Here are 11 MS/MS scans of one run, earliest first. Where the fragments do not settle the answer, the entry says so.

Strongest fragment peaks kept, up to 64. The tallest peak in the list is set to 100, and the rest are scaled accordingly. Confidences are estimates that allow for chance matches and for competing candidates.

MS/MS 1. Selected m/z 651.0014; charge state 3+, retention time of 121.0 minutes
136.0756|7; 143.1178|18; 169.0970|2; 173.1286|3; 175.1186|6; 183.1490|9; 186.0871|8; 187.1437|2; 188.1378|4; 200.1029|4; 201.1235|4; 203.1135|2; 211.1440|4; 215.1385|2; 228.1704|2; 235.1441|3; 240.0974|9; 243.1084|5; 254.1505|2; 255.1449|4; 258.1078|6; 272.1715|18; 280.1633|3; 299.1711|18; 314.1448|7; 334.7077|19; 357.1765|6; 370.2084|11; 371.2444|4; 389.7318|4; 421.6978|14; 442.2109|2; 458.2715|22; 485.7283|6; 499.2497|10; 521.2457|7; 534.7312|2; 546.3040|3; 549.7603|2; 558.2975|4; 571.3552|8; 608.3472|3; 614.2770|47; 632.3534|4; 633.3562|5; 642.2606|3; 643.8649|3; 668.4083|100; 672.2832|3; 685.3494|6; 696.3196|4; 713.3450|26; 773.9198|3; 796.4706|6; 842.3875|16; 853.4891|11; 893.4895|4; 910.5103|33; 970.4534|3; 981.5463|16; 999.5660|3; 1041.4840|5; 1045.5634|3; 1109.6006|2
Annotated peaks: 668.4083 [y6+] | 614.2770 [b5+] | 910.5103 [y9+] | 713.3450 [b6+] | 458.2715 [y4+] | 334.7077 [y6++] | 299.1711 [b2+] | 143.1178 [a1+] | 272.1715 [y2+] | 842.3875 [b7+] | 981.5463 [y10+] | 853.4891 [y8+] | 370.2084 [b3+] | 499.2497 [b4+] | 183.1490 [int(PI-CO)] | 240.0974 [int(EQ-H2O)] | 186.0871 [int(GQ)] | 571.3552 [y5+] | 314.1448 [int(QAGG)] | 685.3494 [a6+] | 258.1078 [int(EQ)] | 175.1186 [y1+] | 357.1765 [int(VEQ)] | 796.4706 [y7+] | 1041.4840 [b9+] | 243.1084 [int(GGQ)] | 255.1449 [y2-NH3+] | 696.3196 [b6-NH3+] | 201.1235 [int(IS)] | 389.7318 [y7-H2O++] | 893.4895 [y9-NH3+] | 211.1440 [int(PI)] | 200.1029 [int(QA)] | 546.3040 [y11-H2O++] | 970.4534 [b8+] | 173.1286 [int(IS-CO)] | 1109.6006 [y11+]
Candidate: [+57.0215]-IQAEDVEQAGGQPISVPR 70%

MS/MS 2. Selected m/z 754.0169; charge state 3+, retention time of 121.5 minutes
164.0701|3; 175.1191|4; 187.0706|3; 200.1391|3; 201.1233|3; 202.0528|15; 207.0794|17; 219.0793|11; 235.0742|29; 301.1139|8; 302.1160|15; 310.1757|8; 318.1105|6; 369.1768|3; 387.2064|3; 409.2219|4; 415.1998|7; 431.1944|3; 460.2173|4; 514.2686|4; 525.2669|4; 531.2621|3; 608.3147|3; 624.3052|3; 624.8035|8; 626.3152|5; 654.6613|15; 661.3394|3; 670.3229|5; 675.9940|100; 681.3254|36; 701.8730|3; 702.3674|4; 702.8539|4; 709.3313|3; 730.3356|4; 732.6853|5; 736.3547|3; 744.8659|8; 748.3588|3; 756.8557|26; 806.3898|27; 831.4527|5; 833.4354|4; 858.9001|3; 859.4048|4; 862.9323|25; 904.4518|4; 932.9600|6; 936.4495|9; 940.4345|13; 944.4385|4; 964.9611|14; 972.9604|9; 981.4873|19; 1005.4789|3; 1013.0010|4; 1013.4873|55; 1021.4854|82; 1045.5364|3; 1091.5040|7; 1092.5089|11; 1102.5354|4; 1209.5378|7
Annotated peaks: 675.9940 [y19+++] | 1013.4873 [y19++] | 235.0742 [b2+] | 806.3898 [y15++] | 756.8557 [y14++] | 862.9323 [y16++] | 981.4873 [y19-CH4SO++] | 207.0794 [a2+] | 302.1160 [int(PGM[+15.9949])] | 964.9611 [y18++] | 940.4345 [y9+] | 936.4495 [y17++] | 310.1757 [y2+] | 301.1139 [int(DAN)] | 415.1998 [int(PGM[+15.9949]L)] | 1209.5378 [y12+] | 318.1105 [int(M[+31.9898]PG)] | 932.9600 [y18-CH4SO++] | 732.6853 [prec-CH4SO+++] | 626.3152 [y6+] | 514.2686 [int(PGM[+15.9949]LV)] | 525.2669 [y5+] | 730.3356 [y20+++] | 904.4518 [y17-CH4SO++] | 661.3394 [int(PGM[+15.9949]LVF)] | 369.1768 [y7-H2O++]
Candidate: AM[+31.9898]PGM[+15.9949]LVFRPGDANETSGAYK 85%
Formula: C96H150N26O33S2; Monoisotopic mass: 2259.0300 Da; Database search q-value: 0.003

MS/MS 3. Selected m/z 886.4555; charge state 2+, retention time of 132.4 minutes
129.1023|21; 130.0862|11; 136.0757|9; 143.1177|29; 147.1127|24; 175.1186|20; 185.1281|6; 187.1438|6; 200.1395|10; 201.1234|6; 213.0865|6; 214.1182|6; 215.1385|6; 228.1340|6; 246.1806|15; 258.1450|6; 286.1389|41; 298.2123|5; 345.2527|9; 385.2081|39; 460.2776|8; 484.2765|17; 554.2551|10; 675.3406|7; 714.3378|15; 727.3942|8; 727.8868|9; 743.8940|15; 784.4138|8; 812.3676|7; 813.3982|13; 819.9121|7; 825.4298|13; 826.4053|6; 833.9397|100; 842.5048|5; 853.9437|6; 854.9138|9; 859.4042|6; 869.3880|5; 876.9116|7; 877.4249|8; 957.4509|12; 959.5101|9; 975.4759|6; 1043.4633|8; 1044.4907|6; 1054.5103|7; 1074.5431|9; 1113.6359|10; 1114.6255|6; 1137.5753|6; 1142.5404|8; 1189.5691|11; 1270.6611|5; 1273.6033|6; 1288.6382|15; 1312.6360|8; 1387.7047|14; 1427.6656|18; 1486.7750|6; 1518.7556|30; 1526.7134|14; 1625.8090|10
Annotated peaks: 286.1389 [b2+] | 385.2081 [b3+] | 143.1177 [a1+] | 147.1127 [y1+] | 129.1023 [y1-H2O+] | 1427.6656 [b12+] | 484.2765 [b4+] | 714.3378 [b12++] | 743.8940 [y13++] | 1288.6382 [y11+] | 246.1806 [y2+] | 1387.7047 [y12+] | 813.3982 [b7+] | 1189.5691 [y10+] | 130.0862 [y1-NH3+] | 1625.8090 [b14+] | 345.2527 [y3+] | 959.5101 [y8+] | 1074.5431 [y9+] | 460.2776 [y4+] | 1312.6360 [b11+] | 1486.7750 [y13+] | 258.1450 [a2+] | 298.2123 [int(VVV)]
Candidate: [+57.0215]-IDVVVDDERVDDVVK 70%

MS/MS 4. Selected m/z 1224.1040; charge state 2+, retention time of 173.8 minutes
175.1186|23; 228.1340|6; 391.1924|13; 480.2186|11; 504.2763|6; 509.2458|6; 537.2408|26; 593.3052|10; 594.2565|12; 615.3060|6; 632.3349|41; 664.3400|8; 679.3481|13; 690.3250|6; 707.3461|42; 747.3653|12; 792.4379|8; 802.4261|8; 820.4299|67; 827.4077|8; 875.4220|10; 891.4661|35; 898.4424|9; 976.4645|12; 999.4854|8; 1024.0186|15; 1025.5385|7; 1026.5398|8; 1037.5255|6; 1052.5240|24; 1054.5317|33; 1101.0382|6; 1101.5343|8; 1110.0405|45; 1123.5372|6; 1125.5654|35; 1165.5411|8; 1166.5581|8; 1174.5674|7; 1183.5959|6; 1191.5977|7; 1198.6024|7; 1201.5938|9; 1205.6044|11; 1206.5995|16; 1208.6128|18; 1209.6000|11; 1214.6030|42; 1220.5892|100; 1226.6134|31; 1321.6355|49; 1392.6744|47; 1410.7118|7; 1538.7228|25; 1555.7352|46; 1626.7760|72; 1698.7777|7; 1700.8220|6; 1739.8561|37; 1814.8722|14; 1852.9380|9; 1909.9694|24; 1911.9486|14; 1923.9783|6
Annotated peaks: 1220.5892 [y10+] | 1626.7760 [y14+] | 820.4299 [b8+] | 1321.6355 [y11+] | 1392.6744 [y12+] | 1555.7352 [y13+] | 1110.0405 [y20++] | 707.3461 [b7+] | 1214.6030 [prec-H2O++] | 632.3349 [y5+] | 1739.8561 [y15+] | 891.4661 [b9+] | 1125.5654 [b11+] | 1054.5317 [b10+] | 1226.6134 [b12+] | 537.2408 [b5+] | 1538.7228 [y13-NH3+] | 1052.5240 [y19++] | 1909.9694 [y17+] | 175.1186 [y1+] | 1208.6128 [b12-H2O+] | 1024.0186 [y18++] | 1814.8722 [b17+] | 391.1924 [y3+] | 679.3481 [a7+] | 594.2565 [b6+] | 976.4645 [y8+] | 747.3653 [y6+] | 875.4220 [y7+] | 1852.9380 [y16+] | 1101.5343 [y20-NH3++] | 802.4261 [b8-H2O+] | 792.4379 [a8+] | 1026.5398 [a10+] | 504.2763 [y4+] | 690.3250 [b7-NH3+] | 615.3060 [y5-NH3+] | 1123.5372 [y9+] | 509.2458 [a5+] | 228.1340 [b2+] | 1101.0382 [y20-H2O++]
Candidate: VQN[+0.9840]GHGLIAYATPFTQDQLSER with an M+1 precursor 90%
Formula: C107H164N30O36; Monoisotopic mass: 2445.1925 Da

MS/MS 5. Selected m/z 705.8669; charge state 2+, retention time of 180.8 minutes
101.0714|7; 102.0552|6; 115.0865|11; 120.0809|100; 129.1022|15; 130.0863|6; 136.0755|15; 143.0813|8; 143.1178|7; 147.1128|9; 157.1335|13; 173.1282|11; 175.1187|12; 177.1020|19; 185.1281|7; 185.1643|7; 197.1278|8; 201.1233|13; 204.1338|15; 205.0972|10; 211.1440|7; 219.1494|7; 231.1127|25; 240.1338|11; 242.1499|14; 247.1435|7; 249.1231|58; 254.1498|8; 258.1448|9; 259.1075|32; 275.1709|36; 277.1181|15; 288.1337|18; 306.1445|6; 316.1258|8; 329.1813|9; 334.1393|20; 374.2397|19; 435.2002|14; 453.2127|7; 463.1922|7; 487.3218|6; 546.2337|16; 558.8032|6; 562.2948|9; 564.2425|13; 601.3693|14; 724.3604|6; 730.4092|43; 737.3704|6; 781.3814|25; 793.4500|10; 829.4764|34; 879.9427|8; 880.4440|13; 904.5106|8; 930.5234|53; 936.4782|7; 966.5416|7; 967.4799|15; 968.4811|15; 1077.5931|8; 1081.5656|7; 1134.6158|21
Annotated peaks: no ion series assigned
Candidate: unidentified

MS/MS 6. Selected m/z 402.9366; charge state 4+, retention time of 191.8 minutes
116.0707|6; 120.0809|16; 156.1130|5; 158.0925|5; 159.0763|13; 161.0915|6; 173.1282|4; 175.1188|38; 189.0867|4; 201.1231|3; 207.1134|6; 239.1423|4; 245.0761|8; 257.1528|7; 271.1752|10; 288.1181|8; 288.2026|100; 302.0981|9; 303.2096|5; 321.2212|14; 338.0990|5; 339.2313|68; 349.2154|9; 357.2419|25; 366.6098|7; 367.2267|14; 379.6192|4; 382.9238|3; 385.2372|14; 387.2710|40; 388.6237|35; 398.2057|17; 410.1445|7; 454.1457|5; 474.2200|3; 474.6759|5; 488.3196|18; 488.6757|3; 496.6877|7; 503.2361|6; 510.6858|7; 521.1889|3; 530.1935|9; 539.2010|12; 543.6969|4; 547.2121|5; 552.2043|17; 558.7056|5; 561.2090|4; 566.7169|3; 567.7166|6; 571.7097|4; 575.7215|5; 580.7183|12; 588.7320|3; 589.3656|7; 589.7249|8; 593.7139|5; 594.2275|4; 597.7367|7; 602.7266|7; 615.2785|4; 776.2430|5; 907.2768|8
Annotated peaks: 288.2026 [y2+] | 387.2710 [y3+] | 175.1188 [y1+] | 488.3196 [y4+] | 120.0809 [imm F] | 271.1752 [y2-NH3+] | 907.2768 [b8+] | 589.3656 [y5+] | 161.0915 [a2+] | 158.0925 [y1-NH3+] | 776.2430 [b7+] | 189.0867 [b2+]
Candidate: TSFTGEDMLTTVLR with a calcium ion in place of two protons (+37.947 Da) (unlocalised) 90%

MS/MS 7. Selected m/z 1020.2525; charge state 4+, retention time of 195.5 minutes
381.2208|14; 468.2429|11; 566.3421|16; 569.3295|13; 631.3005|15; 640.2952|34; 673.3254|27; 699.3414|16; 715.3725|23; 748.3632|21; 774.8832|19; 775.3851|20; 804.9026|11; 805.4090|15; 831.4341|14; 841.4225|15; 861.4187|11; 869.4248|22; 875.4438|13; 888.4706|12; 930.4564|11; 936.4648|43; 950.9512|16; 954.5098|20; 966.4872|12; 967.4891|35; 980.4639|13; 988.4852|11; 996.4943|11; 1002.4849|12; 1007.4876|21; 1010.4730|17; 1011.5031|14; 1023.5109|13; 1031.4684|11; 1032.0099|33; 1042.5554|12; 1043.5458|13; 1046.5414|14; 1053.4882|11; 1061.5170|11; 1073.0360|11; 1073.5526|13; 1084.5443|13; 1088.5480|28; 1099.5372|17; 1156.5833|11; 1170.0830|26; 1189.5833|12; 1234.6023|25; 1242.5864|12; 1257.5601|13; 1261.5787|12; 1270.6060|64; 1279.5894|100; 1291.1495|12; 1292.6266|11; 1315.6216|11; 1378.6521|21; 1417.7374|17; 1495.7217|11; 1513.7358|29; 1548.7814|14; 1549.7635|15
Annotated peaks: 1279.5894 [y12+] | 1270.6060 [b12+] | 967.4891 [y19++] | 640.2952 [y12++] | 1032.0099 [y20++] | 1088.5480 [y21++] | 1170.0830 [y22++] | 1234.6023 [y23++] | 869.4248 [b16++] | 748.3632 [b14++] | 1378.6521 [y13+] | 1007.4876 [b18++] | 954.5098 [b8+] | 775.3851 [y15++ isotope] | 774.8832 [y15++] | 566.3421 [y5+] | 950.9512 [b17++] | 631.3005 [y12-H2O++] | 841.4225 [b7+] | 805.4090 [b15++ isotope] | 831.4341 [y16++] | 1548.7814 [y15+] | 381.2208 [y3+] | 1023.5109 [b9-H2O+] | 1261.5787 [y12-H2O+] | 1291.1495 [y24++] | 804.9026 [b15++] | 468.2429 [int(PQLE)] | 930.4564 [y18-NH3++] | 1053.4882 [y10+] | 1495.7217 [b14+] | 996.4943 [y9+]
Candidate: VQHITFDLSGGDPQLEYIEGQSIGIVPEGEDAN[+0.9840]GKPHK with an M+2 precursor 90%
Formula: C179H275N47O62; Monoisotopic mass: 4074.9811 Da

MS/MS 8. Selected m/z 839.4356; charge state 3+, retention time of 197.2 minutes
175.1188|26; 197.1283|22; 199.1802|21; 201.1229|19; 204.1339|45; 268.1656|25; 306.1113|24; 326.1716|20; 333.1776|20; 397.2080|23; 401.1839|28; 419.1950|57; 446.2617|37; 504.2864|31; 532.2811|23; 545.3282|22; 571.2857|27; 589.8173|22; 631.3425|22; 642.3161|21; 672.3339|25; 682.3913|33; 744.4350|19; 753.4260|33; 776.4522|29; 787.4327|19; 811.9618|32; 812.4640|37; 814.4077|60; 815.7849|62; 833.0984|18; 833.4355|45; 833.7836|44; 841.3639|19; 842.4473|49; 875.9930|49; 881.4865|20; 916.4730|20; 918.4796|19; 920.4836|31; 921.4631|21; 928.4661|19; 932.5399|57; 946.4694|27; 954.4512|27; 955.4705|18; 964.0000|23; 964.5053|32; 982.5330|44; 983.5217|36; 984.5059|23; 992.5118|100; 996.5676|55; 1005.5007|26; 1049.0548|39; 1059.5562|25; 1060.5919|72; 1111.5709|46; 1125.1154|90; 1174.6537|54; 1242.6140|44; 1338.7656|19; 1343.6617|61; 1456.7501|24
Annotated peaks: 992.5118 [y20++] | 1343.6617 [y12+] | 814.4077 [b9-H2O+] | 419.1950 [b4+] | 842.4473 [y16++] | 1111.5709 [y10+] | 833.4355 [prec-NH3+++] | 204.1339 [y2+] | 1242.6140 [y11+] | 982.5330 [y9+] | 1049.0548 [y21++] | 446.2617 [y4+] | 753.4260 [y7+] | 682.3913 [y6+] | 964.5053 [y19++ isotope] | 504.2864 [a5+] | 920.4836 [y18++] | 401.1839 [b4-H2O+] | 946.4694 [b11+] | 571.2857 [b6-H2O+] | 672.3339 [y12++] | 1059.5562 [b12+] | 306.1113 [int(GTM[+15.9949])] | 1456.7501 [y13+] | 964.0000 [y19++] | 532.2811 [b5+] | 545.3282 [y5+] | 881.4865 [y8+] | 333.1776 [y3+] | 928.4661 [b11-H2O+] | 833.0984 [prec-H2O+++]
Candidate: IGTM[+15.9949]IGSGVGGLLTMETQAHVLEGK with an M+1 precursor 99%
Formula: C107H183N29O36S2; Monoisotopic mass: 2514.2822 Da; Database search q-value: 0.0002

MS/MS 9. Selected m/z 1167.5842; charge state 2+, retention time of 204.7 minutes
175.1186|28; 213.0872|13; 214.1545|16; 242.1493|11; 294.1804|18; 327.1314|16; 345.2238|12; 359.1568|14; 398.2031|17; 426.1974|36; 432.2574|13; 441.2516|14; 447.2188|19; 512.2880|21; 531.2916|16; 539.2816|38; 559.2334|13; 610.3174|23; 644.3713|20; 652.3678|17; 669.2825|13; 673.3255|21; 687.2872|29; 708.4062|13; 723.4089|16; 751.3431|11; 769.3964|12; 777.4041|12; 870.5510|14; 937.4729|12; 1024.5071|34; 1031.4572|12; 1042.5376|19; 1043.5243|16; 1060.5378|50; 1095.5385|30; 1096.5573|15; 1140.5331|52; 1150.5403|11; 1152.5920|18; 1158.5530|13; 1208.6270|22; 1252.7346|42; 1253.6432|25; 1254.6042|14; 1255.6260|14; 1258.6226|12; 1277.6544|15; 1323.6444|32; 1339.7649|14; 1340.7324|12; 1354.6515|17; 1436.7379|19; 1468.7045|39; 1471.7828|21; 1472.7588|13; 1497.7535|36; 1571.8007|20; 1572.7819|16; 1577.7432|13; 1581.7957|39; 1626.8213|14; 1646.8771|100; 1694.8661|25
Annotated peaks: 1646.8771 [y15+] | 1024.5071 [y9+] | 1323.6444 [y12+] | 1095.5385 [y10+] | 687.2872 [b6+] | 175.1186 [y1+] | 1208.6270 [y11+] | 1436.7379 [y13+] | 359.1568 [int(TEQ)] | 669.2825 [b6-H2O+] | 432.2574 [y4+] | 708.4062 [y6+] | 559.2334 [b5+] | 937.4729 [y8+]
Candidate: AETEQQPLLDLASNDYLGLSR with an M+1 precursor 99%
Formula: C100H161N27O37; Monoisotopic mass: 2332.1547 Da; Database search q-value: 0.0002

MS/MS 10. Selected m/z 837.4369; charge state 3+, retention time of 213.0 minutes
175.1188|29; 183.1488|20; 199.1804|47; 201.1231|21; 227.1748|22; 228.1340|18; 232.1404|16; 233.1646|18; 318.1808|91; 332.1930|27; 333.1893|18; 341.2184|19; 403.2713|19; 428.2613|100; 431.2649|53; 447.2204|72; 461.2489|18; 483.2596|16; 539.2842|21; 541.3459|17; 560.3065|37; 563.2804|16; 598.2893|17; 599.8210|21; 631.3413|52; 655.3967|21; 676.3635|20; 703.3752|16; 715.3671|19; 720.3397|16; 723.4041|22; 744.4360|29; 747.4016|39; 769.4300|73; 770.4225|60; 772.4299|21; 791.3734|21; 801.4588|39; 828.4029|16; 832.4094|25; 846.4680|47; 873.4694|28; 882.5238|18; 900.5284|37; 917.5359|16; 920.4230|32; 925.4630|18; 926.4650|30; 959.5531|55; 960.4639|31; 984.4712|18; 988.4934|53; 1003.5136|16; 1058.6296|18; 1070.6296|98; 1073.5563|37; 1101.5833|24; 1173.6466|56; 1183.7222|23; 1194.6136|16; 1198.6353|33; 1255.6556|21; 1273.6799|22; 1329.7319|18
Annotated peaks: 428.2613 [y4+] | 318.1808 [b3+] | 769.4300 [y7+] | 431.2649 [b4+] | 926.4650 [y17++] | 175.1188 [y1+] | 1255.6556 [prec++] | 403.2713 [a4+] | 541.3459 [y5+] | 232.1404 [y2+]
Candidate: GLFIIDPDGVIM[+31.9898]HSTINNLPVGR 35%

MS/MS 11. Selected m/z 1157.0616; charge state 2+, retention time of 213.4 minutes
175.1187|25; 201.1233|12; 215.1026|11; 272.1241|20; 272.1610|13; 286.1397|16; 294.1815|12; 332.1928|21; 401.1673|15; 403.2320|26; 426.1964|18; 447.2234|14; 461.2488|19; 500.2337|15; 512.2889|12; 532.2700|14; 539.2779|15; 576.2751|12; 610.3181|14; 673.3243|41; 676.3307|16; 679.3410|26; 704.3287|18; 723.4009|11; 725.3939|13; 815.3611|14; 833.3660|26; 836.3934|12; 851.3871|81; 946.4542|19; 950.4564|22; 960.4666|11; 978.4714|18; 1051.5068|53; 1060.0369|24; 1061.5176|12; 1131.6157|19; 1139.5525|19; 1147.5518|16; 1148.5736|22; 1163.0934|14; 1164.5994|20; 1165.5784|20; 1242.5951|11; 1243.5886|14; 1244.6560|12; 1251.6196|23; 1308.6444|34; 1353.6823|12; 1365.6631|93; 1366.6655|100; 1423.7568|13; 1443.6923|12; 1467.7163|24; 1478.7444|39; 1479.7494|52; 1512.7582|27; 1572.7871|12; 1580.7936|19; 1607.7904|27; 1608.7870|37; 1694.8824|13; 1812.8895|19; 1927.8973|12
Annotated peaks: 1366.6655 [y14+ isotope] | 1365.6631 [y14+] | 851.3871 [y8+] | 1051.5068 [y10+] | 1479.7494 [y15+ isotope] | 1478.7444 [y15+] | 1608.7870 [y16+ isotope] | 1308.6444 [y13+] | 1607.7904 [y16+] | 833.3660 [b8+] | 679.3410 [y6+] | 403.2320 [y4+] | 1251.6196 [y12+] | 950.4564 [y9+] | 332.1928 [y3+] | 1164.5994 [y11+] | 272.1241 [b3+] | 946.4542 [b9+] | 704.3287 [b7+] | 676.3307 [a7+] | 286.1397 [int(DGL)] | 1147.5518 [prec-NH3++] | 500.2337 [b5+] | 401.1673 [int(DGLD)] | 532.2700 [y5+] | 815.3611 [b8-H2O+] | 447.2234 [int(GFEL)] | 1243.5886 [b13-H2O+ isotope] | 201.1233 [int(SI)] | 215.1026 [b2+] | 1242.5951 [b13-H2O+]
Candidate: VDGLDGFELGGSITVGDFEAGQK with an M+2 precursor 99%
Formula: C101H155N25O37; Monoisotopic mass: 2310.1016 Da; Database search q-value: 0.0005

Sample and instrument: Recorded for this sample: organism: Synechococcus; treatment: cyanophage infection. The proteins underwent trypsin digestion. The peptide ions were fragmented by HCD; the mass spectrometer was Q Exactive.